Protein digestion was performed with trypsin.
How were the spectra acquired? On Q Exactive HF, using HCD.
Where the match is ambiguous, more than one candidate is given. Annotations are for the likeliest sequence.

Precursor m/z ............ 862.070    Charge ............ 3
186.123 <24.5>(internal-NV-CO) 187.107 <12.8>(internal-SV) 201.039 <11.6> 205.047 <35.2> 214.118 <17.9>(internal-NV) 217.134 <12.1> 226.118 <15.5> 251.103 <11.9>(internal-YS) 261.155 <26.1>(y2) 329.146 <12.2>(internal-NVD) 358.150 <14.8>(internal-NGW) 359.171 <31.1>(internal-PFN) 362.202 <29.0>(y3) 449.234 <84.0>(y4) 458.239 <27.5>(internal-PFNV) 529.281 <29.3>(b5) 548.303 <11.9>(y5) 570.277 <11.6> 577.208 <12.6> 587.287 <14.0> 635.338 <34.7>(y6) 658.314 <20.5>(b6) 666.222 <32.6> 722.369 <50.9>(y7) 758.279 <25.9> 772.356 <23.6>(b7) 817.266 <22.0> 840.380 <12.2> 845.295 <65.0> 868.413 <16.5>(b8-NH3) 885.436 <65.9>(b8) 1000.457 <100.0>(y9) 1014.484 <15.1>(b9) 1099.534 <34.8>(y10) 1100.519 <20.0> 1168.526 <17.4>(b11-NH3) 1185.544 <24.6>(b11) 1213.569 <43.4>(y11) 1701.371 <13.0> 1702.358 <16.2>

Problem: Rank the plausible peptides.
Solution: APFNVENLENGWNVDYSSVSTNK
Estimated confidence: very strong, 99%
Alternative assignments: nothing close

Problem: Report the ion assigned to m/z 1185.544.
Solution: The m/z 1185.544 peak is b11, meaning the first 11 residues (APFNVENLENG), charge 1+.

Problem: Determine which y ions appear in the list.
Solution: y2, y3, y4, y5, y6, y7, y9, y10 and y11.